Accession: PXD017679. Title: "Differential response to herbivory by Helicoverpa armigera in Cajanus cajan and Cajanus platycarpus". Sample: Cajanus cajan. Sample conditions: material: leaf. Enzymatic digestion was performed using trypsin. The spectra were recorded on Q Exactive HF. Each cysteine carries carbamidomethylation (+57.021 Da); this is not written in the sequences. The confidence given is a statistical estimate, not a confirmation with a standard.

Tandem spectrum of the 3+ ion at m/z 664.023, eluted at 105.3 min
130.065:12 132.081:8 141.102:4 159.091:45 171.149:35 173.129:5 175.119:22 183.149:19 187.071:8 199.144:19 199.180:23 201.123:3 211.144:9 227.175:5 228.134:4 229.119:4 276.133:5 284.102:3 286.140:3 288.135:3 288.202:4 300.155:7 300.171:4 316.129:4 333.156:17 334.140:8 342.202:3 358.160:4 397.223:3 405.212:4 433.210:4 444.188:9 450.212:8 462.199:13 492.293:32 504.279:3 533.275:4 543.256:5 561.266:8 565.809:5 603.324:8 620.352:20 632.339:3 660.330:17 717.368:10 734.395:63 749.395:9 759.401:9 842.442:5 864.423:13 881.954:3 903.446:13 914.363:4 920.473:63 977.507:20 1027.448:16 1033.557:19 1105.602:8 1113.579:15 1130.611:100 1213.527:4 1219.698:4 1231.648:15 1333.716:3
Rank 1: VVEGFQVTPLWNQGFIR 0.99
Mods: none
Chemical formula: C94H140N24O24
Calculated mass: 1989.0472 Da
Backbone bonds with an ion: 11 of 16
Protein: Tocopherol cyclase, chloroplastic (KK1_011389, A0A151TDM4)
Species: Cajanus cajan
Precursor neutral mass: 1989.047 Da
Interpreted peaks: 1130.611 y9, 920.473 y7, 734.395 y6, 159.091 Imm-W, 171.149 a2, 492.293 y4, 175.119 y1, 620.352 y5, 199.144 b2, 1033.557 y8, 183.149 PL-CO internal, 660.330 b6, 333.156 GFQ internal, 1231.648 y10, 1113.579 y9-NH3, 903.446 y7-NH3, 462.199 EGFQ internal, 717.368 y6-NH3, 211.144 PL internal, 759.401 b7, 187.071 EG internal, 603.324 y5-NH3, 334.140 EGF internal, 276.133 FQ internal, 565.809 y9²⁺, 842.442 b8-H2O, 173.129 VT-CO internal, 228.134 QV internal, 433.210 VEGF internal, 229.119 VE internal, 300.171 LW internal, 316.129 EGF-H2O internal, 288.202 y2, 397.223 PLW internal, 201.123 VT internal, 632.339 a6, 286.140 VEG internal